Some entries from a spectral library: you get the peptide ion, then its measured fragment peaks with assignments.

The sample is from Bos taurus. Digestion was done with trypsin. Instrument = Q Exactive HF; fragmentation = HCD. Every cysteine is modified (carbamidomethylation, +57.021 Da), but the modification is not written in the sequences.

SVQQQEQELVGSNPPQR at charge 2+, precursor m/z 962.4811
> 204.09	0.08
> 215.80	0.26
> 215.82	0.97
> 240.10	0.14
> 257.12	0.11 <int QQ>
> 303.97	0.17
> 304.01	0.16
> 368.16	0.07
> 497.28	0.90 <y(4)+>
> 514.22	0.07 <int QQQE>
> 611.33	0.16 <y(5)+>
> 615.84	0.09
> 630.58	0.09
> 698.36	0.15 <y(6)+>
> 755.38	1.00 <y(7)+>
> 802.40	0.09
> 854.45	0.30 <y(8)+>
> 856.41	0.08
> 957.43	0.10 <b(8)+>
> 967.53	0.15 <y(9)+>
> 1089.50	0.09
> 1096.57	0.14 <y(10)+>
> 1224.63	0.21 <y(11)+>
> 1353.67	0.21 <y(12)+>
> 1481.75	0.21 <y(13)+>
> 1609.78	0.12 <y(14)+>
Match confidence: high